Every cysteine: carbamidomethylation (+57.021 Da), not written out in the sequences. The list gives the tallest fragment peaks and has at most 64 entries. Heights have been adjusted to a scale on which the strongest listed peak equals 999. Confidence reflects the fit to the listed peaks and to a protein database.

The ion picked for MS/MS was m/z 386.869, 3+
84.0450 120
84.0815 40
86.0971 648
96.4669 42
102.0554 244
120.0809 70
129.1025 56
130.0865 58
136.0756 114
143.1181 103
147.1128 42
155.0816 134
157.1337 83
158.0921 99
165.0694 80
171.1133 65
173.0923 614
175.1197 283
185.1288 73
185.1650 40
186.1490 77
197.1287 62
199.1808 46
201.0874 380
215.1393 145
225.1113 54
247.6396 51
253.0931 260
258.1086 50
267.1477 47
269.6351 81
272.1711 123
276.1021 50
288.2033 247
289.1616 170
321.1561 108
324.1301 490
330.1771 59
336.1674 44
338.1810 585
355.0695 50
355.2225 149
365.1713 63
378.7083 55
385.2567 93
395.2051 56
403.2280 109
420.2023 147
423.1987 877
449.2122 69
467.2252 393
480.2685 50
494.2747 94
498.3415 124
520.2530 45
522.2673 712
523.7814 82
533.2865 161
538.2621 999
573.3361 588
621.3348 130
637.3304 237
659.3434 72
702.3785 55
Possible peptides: {"DHAVVVAEYR": "99%"}
Modified residues: none
Elemental formula: C51H79N15O16
Observed mass: 1157.585 Da
Matched peaks: {"84.0450": "imm. E-H2O", "102.0554": "imm. E", "136.0756": "imm. Y", "143.1181": "AV-CO internal", "158.0921": "y1-NH3", "171.1133": "AV internal", "173.0923": "AE-CO internal", "175.1197": "y1", "201.0874": "AE internal", "225.1113": "y3-H2O^2", "253.0931": "b2", "269.6351": "y4^2", "321.1561": "y2-NH3", "324.1301": "b3", "338.1810": "y2", "395.2051": "a4", "423.1987": "b4", "449.2122": "y3-H2O", "467.2252": "y3", "494.2747": "a5", "520.2530": "y4-H2O", "522.2673": "b5", "538.2621": "y4", "621.3348": "b6", "637.3304": "y5"}

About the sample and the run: Species in the dataset: Caenorhabditis briggsae and Pristionchus pacificus. The sample: material: whole animals (gravid adults); genotype: wild type; treatment: IgG control (rabbit IgG); time: adult; extract: immunoprecipitation. Digestion: trypsin. Fragmentation by HCD; spectra measured on Q Exactive Plus.